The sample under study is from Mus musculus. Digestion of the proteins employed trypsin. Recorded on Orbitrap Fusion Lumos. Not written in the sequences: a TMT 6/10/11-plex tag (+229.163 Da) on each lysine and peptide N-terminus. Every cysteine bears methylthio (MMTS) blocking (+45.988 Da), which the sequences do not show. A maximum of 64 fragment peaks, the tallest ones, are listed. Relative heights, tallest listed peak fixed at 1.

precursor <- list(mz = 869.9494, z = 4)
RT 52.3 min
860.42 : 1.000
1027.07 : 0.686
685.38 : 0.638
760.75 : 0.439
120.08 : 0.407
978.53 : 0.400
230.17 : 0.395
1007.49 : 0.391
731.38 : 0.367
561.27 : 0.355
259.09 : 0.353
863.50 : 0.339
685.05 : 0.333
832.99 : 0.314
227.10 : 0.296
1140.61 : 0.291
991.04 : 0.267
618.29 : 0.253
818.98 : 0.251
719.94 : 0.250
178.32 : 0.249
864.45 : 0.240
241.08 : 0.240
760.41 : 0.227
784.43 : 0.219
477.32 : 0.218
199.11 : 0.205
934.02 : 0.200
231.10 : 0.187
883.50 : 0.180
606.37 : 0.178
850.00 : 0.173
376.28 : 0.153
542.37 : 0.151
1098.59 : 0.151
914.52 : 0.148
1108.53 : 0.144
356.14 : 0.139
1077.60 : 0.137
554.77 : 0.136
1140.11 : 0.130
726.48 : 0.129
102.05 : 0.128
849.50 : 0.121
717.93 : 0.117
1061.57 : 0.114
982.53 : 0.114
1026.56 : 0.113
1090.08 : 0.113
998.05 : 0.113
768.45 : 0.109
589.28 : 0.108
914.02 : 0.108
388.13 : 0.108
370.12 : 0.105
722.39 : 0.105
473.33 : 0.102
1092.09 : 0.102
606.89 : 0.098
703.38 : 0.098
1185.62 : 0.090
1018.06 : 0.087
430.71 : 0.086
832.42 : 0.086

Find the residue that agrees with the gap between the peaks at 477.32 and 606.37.
The peaks are 129.05 apart, matching glutamate (E) with residue mass 129.04.

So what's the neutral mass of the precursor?
The neutral mass is 3475.768 Da, from (m/z − 1.00728) × 4.

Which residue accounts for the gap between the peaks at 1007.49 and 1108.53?
Gap 101.04: threonine (T), residue mass 101.05.

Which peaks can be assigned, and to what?
- immonium E, 102.05
- immonium F, 120.08
- intact tag, 230.17
- y1+, 376.28
- y2+, 477.32
- b3+, 561.27
- y3+, 606.37
- b4+, 618.29
- a5+, 703.38
- b5+, 731.38
- a6+, 832.42
- b6+, 860.42
- y6+, 863.50
- b7+, 1007.49
- b8+, 1108.53

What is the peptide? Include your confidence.
SEN(deam)GLEFTSSGSANTETTKVNGSLETK [good]

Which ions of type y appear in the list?
y1, y2, y3 and y6.

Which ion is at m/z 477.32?
It is y2+ at m/z 477.32: the last 2 residues (TK), charge 1+.

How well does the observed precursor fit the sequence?
m/z (calc) = 869.9516; error = -2.6 ppm.